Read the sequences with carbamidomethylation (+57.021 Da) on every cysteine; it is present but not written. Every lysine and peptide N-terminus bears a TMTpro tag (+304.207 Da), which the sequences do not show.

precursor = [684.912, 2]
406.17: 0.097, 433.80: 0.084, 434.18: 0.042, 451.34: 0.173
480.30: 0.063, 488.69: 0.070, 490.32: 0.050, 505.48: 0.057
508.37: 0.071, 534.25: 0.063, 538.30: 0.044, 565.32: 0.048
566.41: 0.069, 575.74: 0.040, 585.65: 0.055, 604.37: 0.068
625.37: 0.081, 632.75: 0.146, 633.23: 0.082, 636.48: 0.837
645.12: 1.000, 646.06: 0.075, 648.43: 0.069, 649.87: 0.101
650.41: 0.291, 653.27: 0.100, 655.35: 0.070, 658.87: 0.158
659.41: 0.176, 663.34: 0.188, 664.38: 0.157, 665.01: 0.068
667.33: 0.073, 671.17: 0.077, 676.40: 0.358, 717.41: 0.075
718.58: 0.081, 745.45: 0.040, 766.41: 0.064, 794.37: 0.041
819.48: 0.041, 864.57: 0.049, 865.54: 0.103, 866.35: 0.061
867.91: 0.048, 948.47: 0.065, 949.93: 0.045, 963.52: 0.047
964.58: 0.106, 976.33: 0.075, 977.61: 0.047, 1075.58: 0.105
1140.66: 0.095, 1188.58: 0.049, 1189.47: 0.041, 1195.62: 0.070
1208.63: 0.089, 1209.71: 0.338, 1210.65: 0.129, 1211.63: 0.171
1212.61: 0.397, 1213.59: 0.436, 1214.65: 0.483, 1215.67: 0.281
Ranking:
1. TVVLTTGFAR	0.90
Mods: only the fixed ones
Chemical formula: C56[13C]7H106N14[15N]2O17
Calculated monoisotopic mass: 1367.8097 Da
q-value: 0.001
Order not shown by the fragments: T5-R10
Ions assigned:
406.17: 0.097 b1, 433.80: 0.084 ?, 434.18: 0.042 ?, 451.34: 0.173 ?
480.30: 0.063 ?, 488.69: 0.070 ?, 490.32: 0.050 ?, 505.48: 0.057 b2
508.37: 0.071 ?, 534.25: 0.063 y5-NH3, 538.30: 0.044 ?, 565.32: 0.048 ?
566.41: 0.069 ?, 575.74: 0.040 ?, 585.65: 0.055 ?, 604.37: 0.068 b3
625.37: 0.081 ?, 632.75: 0.146 ?, 633.23: 0.082 ?, 636.48: 0.837 ?
645.12: 1.000 ?, 646.06: 0.075 ?, 648.43: 0.069 ?, 649.87: 0.101 ?
650.41: 0.291 ?, 653.27: 0.100 ?, 655.35: 0.070 ?, 658.87: 0.158 ?
659.41: 0.176 ?, 663.34: 0.188 ?, 664.38: 0.157 ?, 665.01: 0.068 ?
667.33: 0.073 ?, 671.17: 0.077 ?, 676.40: 0.358 ?, 717.41: 0.075 b4
718.58: 0.081 ?, 745.45: 0.040 ?, 766.41: 0.064 ?, 794.37: 0.041 ?
819.48: 0.041 ?, 864.57: 0.049 y8, 865.54: 0.103 ?, 866.35: 0.061 ?
867.91: 0.048 ?, 948.47: 0.065 ?, 949.93: 0.045 ?, 963.52: 0.047 y9
964.58: 0.106 ?, 976.33: 0.075 ?, 977.61: 0.047 ?, 1075.58: 0.105 ?
1140.66: 0.095 ?, 1188.58: 0.049 ?, 1189.47: 0.041 ?, 1195.62: 0.070 ?
1208.63: 0.089 ?, 1209.71: 0.338 ?, 1210.65: 0.129 ?, 1211.63: 0.171 ?
1212.61: 0.397 ?, 1213.59: 0.436 ?, 1214.65: 0.483 ?, 1215.67: 0.281 ?

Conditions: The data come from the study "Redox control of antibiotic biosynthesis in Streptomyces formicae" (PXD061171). The sample derives from Streptomyces formicae. Sample details: material: whole-cell biomass; medium: SFM agar; time: 5 days growth. The digest was prepared with trypsin. The spectra come from Orbitrap Eclipse, and fragmentation was by CID. Expect fragment mass errors of up to 0.5 m/z.